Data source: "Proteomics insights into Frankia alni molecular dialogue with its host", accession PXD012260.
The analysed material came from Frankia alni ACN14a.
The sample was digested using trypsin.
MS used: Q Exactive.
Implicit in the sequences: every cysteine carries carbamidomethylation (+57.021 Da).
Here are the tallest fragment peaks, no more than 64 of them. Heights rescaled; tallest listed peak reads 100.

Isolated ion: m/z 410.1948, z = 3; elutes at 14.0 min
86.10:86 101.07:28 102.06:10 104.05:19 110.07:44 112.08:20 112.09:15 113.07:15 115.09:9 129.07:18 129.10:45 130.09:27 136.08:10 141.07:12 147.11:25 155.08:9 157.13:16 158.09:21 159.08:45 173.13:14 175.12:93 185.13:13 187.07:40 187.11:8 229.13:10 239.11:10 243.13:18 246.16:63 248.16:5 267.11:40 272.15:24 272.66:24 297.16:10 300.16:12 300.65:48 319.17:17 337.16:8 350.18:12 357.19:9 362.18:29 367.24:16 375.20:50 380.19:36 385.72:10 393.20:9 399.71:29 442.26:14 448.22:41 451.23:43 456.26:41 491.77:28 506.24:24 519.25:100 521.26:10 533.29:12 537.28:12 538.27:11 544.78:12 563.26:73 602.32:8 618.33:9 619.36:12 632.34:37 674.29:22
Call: HELASQGMEAR
Confidence in the match: 99%
Modifications: none | Formula: C49H81N17O18S | Calculated monoisotopic mass: 1227.5666 Da | Precursor error: -3.3 ppm | Matched intensity: 50% | Cleavages seen: 9 of 10 | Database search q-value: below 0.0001 | Observed mass: 1227.563 Da | Residues the ladder does not order: H1-E2
Peak annotations: 86.10 [imm. L/I], 101.07 [imm. Q], 102.06 [imm. E], 104.05 [imm. M], 110.07 [imm. H], 112.09 [imm. R-NH3], 141.07 [int. AS-H2O], 157.13 [int. LA-CO], 158.09 [y(1)-NH3], 159.08 [int. AS], 175.12 [y(1)], 185.13 [int. LA], 229.13 [y(2)-NH3], 239.11 [a(2)], 243.13 [int. EL], 246.16 [y(2)], 267.11 [b(2)], 337.16 [y(6)-H2O^2], 357.19 [y(3)-H2O], 375.20 [y(3)], 380.19 [b(3)], 451.23 [b(4)], 506.24 [y(4)], 538.27 [b(5)], 563.26 [y(5)], 674.29 [y(6)-NH3]